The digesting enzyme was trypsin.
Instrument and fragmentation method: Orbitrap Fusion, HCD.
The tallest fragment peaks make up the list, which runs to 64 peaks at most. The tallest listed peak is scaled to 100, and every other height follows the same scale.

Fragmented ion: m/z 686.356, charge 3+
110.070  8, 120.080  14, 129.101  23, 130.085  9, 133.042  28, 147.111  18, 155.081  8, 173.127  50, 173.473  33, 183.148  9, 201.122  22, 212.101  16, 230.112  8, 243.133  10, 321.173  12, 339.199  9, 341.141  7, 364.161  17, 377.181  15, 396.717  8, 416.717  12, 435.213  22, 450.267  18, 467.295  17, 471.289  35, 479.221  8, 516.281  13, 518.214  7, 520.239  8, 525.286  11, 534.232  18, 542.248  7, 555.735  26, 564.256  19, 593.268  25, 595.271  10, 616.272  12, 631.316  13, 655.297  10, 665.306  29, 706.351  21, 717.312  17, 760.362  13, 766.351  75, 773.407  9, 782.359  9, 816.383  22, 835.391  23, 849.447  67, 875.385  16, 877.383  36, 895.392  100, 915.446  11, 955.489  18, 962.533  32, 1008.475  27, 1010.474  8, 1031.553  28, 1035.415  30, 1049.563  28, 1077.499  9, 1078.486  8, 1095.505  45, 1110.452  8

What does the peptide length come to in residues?
It contains 20 residues.

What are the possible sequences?
KPIQPGNGGISIETTENSSK
P(correct): 99%
Alternatives: none found

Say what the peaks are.
  147.11 y1
  321.17 y3
  435.21 y4
  564.26 y5
  665.31 y6
  766.35 y7
  895.39 y8
  1008.48 y9
  1095.51 y10
  467.30 b4
  396.72 b8^2
  849.45 b9
  962.53 b10
  1049.56 b11
  525.29 b11^2
  129.10 y1-18
  130.09 y1-17
  877.38 y8-18
  1077.50 y10-18
  1078.49 y10-17
  450.27 b4-17
  416.72 b9-17^2
  1031.55 b11-18
  516.28 b11-18^2
  155.08 internal PG
  173.13 internal IS-28
  201.12 internal IS
  243.13 internal IE
  339.20 internal PIQ

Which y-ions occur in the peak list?
y1, y3, y4, y5, y6, y7, y8, y9 and y10.

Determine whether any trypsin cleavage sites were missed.
Missed cleavages: none.

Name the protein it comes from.
Myosin light chain kinase, smooth muscle (H4Q32_011874, A0ABQ8MKI5), residues 397 to 416 (other genes whose proteins hold it: 1).